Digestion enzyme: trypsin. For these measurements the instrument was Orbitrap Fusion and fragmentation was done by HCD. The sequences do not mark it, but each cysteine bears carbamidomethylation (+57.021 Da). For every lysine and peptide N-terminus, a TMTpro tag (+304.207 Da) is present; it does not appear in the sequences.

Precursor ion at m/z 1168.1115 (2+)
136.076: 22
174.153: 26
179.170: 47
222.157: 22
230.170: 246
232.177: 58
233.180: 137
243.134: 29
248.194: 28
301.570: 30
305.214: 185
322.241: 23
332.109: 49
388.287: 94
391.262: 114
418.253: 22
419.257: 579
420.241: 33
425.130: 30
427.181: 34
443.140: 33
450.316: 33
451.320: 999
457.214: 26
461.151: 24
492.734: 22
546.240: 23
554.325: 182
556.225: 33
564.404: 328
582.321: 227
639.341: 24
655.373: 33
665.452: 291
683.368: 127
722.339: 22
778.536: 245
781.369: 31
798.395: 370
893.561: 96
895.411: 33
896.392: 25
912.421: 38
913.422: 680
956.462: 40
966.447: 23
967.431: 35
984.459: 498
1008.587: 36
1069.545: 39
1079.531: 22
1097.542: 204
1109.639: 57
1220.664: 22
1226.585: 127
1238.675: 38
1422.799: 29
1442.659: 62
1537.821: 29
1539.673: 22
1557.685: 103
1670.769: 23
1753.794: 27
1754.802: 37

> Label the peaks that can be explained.
imm. Y 136.076 | internal IE 243.134 | cleaved tag 305.214 | internal TDD 332.109 | a1 391.262 | b1 419.257 | y1 451.320 | internal ETDD 461.151 | a2 554.325 | y2 564.404 | b2 582.321 | a3 655.373 | y3 665.452 | b3 683.368 | y4 778.536 | b4-NH3 781.369 | b4 798.395 | y5 893.561 | b5-H2O 895.411 | b5-NH3 896.392 | b5 913.422 | a6 956.462 | b6-H2O 966.447 | b6-NH3 967.431 | b6 984.459 | y6 1008.587 | a7 1069.545 | b7-H2O 1079.531 | b7 1097.542 | y7 1109.639 | y8-H2O 1220.664 | b8 1226.585 | y8 1238.675 | y10 1422.799 | b10 1442.659 | y11 1537.821 | b11-H2O 1539.673 | b11 1557.685 | b12 1670.769 | b13-H2O 1753.794 | b13-NH3 1754.802

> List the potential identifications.
NYTDDAIETDDLTIK
Confidence: 99%

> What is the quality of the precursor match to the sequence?
The computed m/z is 1168.1117; the error is therefore -0.1 ppm.